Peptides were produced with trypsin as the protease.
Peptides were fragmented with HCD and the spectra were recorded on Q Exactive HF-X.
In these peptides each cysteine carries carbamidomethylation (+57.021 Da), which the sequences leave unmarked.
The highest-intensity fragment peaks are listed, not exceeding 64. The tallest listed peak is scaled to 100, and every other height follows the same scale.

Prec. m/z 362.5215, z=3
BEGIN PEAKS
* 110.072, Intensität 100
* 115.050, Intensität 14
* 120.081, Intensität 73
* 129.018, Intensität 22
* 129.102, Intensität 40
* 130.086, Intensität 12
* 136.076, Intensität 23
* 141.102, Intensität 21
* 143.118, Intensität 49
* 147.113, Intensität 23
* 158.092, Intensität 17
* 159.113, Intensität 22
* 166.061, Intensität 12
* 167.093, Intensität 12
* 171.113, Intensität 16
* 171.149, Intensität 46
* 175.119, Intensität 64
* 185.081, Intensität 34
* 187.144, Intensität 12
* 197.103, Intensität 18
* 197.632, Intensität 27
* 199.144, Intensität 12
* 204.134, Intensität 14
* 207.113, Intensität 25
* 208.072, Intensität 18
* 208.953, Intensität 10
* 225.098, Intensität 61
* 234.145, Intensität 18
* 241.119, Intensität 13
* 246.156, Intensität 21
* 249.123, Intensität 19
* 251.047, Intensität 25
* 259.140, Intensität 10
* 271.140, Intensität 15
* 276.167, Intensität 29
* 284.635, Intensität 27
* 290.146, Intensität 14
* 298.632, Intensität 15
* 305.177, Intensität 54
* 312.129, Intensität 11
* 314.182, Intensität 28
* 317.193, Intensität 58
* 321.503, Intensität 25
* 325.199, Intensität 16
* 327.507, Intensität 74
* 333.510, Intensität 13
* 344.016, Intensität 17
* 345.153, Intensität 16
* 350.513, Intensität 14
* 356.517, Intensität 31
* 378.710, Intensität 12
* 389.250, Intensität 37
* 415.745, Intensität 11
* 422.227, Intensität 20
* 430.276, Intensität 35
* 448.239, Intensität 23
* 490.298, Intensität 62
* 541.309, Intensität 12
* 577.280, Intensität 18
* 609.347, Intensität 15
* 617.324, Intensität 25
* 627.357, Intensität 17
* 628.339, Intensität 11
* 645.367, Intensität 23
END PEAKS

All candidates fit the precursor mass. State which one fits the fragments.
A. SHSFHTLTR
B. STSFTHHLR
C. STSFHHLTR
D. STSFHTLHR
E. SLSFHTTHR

A = SHSFHTLTR.

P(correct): 99%
Fragment assignments:
  110.072 H immonium
  120.081 F immonium
  158.092 y1-NH3
  175.119 y1
  197.103 a2
  225.098 b2
  259.140 y2-NH3
  276.167 y2
  298.632 b5++
  305.177 y5-H2O++
  312.129 b3
  314.182 y5++
  333.510 y8+++
  356.517 prec-H2O+++
  378.710 y6-H2O++
  389.250 y3
  422.227 y7-H2O++
  490.298 y4
  609.347 y5-H2O
  627.357 y5